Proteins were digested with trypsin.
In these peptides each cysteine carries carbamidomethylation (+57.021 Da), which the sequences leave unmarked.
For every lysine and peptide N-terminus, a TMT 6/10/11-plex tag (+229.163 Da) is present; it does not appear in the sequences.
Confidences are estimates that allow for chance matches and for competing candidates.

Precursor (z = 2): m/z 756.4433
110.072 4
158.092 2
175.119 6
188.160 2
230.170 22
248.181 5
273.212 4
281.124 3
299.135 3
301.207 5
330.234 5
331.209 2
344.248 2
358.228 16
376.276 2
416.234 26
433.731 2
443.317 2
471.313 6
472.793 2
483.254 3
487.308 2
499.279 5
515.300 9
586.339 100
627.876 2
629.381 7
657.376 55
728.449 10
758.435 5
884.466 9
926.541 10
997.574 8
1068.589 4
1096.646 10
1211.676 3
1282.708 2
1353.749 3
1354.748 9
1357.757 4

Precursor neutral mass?
Neutral mass = 2 × (m/z − 1.00728) = 1510.872 Da.

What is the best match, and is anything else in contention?
ADVAPSNLAIVGR
Confidence: near certain, 99%
Other contenders: none

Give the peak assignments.
y(1)-NH3 at 158.092, y(1) at 175.119, whole tag at 230.170, a(1) at 273.212, internal PSN-H2O at 281.124, internal PSN at 299.135, b(1) at 301.207, y(3) at 331.209, b(2) at 416.234, internal PSNLA at 483.254, a(3) at 487.308, b(3) at 515.300, b(4) at 586.339, b(7) at 884.466, y(9) at 926.541, y(10) at 997.574, b(9) at 1068.589, y(11) at 1096.646, y(12) at 1211.676